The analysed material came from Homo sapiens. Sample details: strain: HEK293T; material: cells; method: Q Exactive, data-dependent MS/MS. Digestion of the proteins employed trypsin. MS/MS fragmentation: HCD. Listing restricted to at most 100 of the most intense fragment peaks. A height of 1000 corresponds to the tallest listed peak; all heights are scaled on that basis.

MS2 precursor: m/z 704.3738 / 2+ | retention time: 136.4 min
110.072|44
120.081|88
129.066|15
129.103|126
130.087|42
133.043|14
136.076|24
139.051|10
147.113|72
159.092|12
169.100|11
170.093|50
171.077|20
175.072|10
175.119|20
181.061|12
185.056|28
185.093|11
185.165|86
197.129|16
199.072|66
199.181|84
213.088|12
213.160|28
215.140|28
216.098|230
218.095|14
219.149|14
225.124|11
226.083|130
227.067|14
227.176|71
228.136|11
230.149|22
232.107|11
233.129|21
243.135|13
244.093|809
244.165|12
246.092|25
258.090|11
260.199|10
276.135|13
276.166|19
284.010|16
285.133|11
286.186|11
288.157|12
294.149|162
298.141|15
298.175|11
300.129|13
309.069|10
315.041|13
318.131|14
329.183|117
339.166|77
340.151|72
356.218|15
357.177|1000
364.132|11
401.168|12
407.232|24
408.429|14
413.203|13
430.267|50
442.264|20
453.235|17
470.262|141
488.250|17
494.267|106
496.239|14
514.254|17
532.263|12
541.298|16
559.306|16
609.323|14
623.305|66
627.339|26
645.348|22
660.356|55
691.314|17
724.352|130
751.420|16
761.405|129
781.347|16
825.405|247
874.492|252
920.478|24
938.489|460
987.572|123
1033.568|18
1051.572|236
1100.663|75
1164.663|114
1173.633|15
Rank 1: NELILTTESIM[Oxidation]K (99%)
Chemical formula: C60H106N14O22S | Monoisotopic mass: 1406.7327 Da | Precursor error: +0.3 ppm | Intensity explained: 84% | From protein: DNA-directed RNA polymerase III subunit RPC1 (POLR3A, O14802) | Organism: Homo sapiens | Residues the ladder does not order: N1-E2
Annotated peaks:
147.113: y(1)
294.149: y(2)
407.232: y(3)
494.267: y(4)
623.305: y(5)
724.352: y(6)
825.405: y(7)
413.203: y(7)^2
938.489: y(8)
1051.572: y(9)
1164.663: y(10)
244.093: b(2)
357.177: b(3)
470.262: b(4)
129.103: y(1)-18
130.087: y(1)-17
230.149: y(2)-64
430.267: y(4)-64
559.306: y(5)-64
660.356: y(6)-64
761.405: y(7)-64
874.492: y(8)-64
920.478: y(8)-18
987.572: y(9)-64
1033.568: y(9)-18
1100.663: y(10)-64
226.083: b(2)-18
227.067: b(2)-17
339.166: b(3)-18
340.151: b(3)-17
453.235: b(4)-17
216.098: a(2)
329.183: a(3)
442.264: a(4)
197.129: int(LT-18)
199.181: int(LI-28)
215.140: int(LT)
225.124: int(EL-18)
227.176: int(LI)
243.135: int(EL)
318.131: int(TES)
356.218: int(ELI)